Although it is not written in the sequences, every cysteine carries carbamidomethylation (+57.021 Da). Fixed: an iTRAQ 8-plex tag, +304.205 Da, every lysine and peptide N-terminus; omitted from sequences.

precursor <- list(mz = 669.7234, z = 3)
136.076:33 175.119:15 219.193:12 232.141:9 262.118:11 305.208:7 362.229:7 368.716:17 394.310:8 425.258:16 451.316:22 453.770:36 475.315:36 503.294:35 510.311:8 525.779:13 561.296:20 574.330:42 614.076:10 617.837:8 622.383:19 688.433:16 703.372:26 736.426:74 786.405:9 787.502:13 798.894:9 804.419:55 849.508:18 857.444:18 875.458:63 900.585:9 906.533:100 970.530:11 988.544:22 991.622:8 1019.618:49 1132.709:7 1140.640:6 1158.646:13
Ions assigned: 175.12 y1, 232.14 y2, 503.29 y5, 574.33 y6, 703.37 y7, 804.42 y8, 875.46 y9, 988.54 y10, 1158.65 y12, 362.23 b1, 475.32 b2, 622.38 b3, 736.43 b4, 849.51 b5, 906.53 b6, 1019.62 b7, 1132.71 b8, 786.41 y8-H2O, 857.44 y9-H2O, 970.53 y10-H2O, 1140.64 y12-H2O, 991.62 a7, 262.12 FN internal
First choice: GIFNIGLLATEAGTLGR, probability 99%
Mods: only the fixed ones
Theoretical neutral mass: 2006.1467 Da
Bond coverage: 14 of 16
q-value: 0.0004
Protein match: Major facilitator superfamily (MFS) profile domain-containing protein (PTTT1_LOCUS55408, A0A8J9X955)
Position in protein: 443-459
Organism: Phaeodactylum tricornutum
Neutral mass: 2006.148 Da
Residues whose order the peaks leave open: G13-L15

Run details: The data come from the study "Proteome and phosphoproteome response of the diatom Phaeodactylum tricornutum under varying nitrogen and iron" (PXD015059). Sample species: Phaeodactylum tricornutum. The digesting enzyme was trypsin. Run on LTQ Orbitrap Velos.